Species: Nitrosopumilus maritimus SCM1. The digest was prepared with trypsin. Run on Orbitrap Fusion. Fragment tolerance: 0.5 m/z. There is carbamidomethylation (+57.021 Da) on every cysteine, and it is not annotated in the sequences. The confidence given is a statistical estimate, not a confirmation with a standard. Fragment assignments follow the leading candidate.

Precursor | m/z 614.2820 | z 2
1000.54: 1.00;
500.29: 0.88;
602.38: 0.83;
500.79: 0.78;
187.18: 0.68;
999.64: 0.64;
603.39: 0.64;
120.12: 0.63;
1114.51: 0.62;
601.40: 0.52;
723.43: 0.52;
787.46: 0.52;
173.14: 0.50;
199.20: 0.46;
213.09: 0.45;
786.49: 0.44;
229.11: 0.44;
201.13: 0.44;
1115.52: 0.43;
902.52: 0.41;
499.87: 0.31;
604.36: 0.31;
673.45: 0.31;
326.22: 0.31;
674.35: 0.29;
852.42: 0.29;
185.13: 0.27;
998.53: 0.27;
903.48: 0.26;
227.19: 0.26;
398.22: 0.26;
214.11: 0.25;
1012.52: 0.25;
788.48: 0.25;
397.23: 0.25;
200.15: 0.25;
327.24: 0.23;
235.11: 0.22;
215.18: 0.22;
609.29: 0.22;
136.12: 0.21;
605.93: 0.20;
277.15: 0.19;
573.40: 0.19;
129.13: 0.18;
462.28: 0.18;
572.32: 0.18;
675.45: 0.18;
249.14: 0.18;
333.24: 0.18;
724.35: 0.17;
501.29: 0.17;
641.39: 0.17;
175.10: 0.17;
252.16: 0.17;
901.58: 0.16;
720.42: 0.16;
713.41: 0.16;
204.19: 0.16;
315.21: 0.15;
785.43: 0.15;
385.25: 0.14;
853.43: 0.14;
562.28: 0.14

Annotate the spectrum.
y2+ at 204.19, y3+ at 333.24, y4+ at 462.28, y5+ at 609.29, y6+ at 723.43, y7+ at 852.42, y8+ at 999.64, y8++ at 500.29, y9+ at 1114.51, b2+ at 229.11, y1-H2O+ at 129.13, y3-H2O+ at 315.21, a2+ at 201.13, imm(F) at 120.12, y6+ isotope at 724.35, y7+ isotope at 853.43, y9+ isotope at 1115.52

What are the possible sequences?
- IDFENFEEGK: 99%

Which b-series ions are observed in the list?
b2.

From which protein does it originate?
Uncharacterized protein (Nmar_0118, A9A157), residues 517 to 526.